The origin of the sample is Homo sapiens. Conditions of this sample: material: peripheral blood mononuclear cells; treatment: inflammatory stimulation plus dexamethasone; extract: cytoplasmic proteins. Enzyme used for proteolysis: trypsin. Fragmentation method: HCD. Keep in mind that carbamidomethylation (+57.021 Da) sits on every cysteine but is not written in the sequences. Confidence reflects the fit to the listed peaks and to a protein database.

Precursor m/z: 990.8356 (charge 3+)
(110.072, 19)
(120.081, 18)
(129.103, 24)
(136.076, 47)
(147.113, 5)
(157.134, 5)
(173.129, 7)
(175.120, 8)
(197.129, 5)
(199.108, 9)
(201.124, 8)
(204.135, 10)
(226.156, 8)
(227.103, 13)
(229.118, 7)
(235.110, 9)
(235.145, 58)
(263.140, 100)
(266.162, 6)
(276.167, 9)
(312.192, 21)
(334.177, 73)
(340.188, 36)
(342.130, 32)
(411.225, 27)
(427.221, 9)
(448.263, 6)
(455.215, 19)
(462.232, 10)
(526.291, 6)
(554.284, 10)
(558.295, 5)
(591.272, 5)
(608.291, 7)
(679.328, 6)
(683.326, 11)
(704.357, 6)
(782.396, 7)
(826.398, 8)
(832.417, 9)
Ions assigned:
120.081: imm F
129.103: y1-H2O
136.076: imm Y
147.113: y1
173.129: int TV-CO
199.108: int PE-CO
201.124: int TV
204.135: y2
226.156: int PK
227.103: int PE
229.118: int DL
235.110: int YA
235.145: a2
263.140: b2
334.177: b3
340.188: int LPE
342.130: int PED
411.225: int ALPE
448.263: y4
455.215: int LPED
554.284: int PEDLV
608.291: y5
679.328: y6
683.326: int PEDLVE
826.398: y7
Proposed sequence: VYALPEDLVEVNPKMVM[+15.9949]TVFACLMGK (0.55) or VYALPEDLVEVNPKM[+15.9949]VMTVFACLMGK (0.35)
These differ only in where the modification sits.
From protein: Plastin-2 (LCP1, P13796)
Species: Homo sapiens